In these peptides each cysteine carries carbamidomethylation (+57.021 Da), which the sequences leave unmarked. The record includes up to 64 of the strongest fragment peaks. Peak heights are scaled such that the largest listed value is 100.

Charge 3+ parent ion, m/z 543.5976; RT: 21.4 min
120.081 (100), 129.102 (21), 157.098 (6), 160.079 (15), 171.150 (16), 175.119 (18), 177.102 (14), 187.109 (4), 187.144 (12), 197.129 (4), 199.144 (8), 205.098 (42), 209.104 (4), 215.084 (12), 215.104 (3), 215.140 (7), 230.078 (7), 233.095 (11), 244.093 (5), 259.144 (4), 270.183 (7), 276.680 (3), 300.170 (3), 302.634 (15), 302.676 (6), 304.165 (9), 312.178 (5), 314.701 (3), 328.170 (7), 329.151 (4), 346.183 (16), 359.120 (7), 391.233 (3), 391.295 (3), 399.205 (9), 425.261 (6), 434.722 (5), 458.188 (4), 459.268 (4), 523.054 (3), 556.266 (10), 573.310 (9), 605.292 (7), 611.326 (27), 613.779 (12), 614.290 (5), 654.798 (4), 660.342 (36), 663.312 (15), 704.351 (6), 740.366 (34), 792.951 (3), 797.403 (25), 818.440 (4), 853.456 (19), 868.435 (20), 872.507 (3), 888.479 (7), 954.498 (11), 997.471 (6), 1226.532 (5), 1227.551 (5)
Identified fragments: 175.119 [y1]; 346.183 [y3]; 459.268 [y4]; 573.310 [y5]; 660.342 [y6]; 797.403 [y7]; 399.205 [y7++]; 868.435 [y8]; 434.722 [y8++]; 997.471 [y9]; 556.266 [y10++]; 613.779 [y11++]; 663.312 [y12++]; 205.098 [b2]; 304.165 [b3]; 328.170 [y3-H2O]; 654.798 [y12-NH3++]; 614.290 [b6-H2O]; 177.102 [a2]; 129.102 [internal GV-CO]; 157.098 [internal GV]; 171.150 [internal VV-CO]; 187.109 [internal VD-CO]; 199.144 [internal VV]; 209.104 [internal AH]; 215.104 [internal VD]; 230.078 [internal DN]; 244.093 [internal NE]; 359.120 [internal DNE]; 458.188 [internal VDNE]; 120.081 [imm(F)]
Plausible peptides:
* FGVVDNEAHSNIGNR - 99%
Elemental formula: C68H105N23O24
Theoretical neutral mass: 1627.7703 Da
Precursor mass error: +0.4 ppm
Explained intensity: 63%
Cleavages seen: 12 of 14
From protein: protein disulfide-isomerase (EmuJ_001002700, A0A068YG56)
Residues: 75-89
Organism: Echinococcus multilocularis
Observed mass: 1627.771 Da
Likely co-fragmented peptide: MTIEGEIHR (2+), giving 233.095 [b2]; 312.178 [y2]; 425.261 [y3]; 611.326 [y5]; 740.366 [y6]; 853.456 [y7]; 954.498 [y8]

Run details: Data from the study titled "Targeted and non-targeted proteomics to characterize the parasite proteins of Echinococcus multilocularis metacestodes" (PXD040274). Species sampled: Echinococcus multilocularis. Experimental condition: material: metacestode vesicle tissue; method: nanoLC C18, Q Exactive, data-dependent label-free. Proteolysis was carried out with trypsin. Method used for fragmentation: HCD.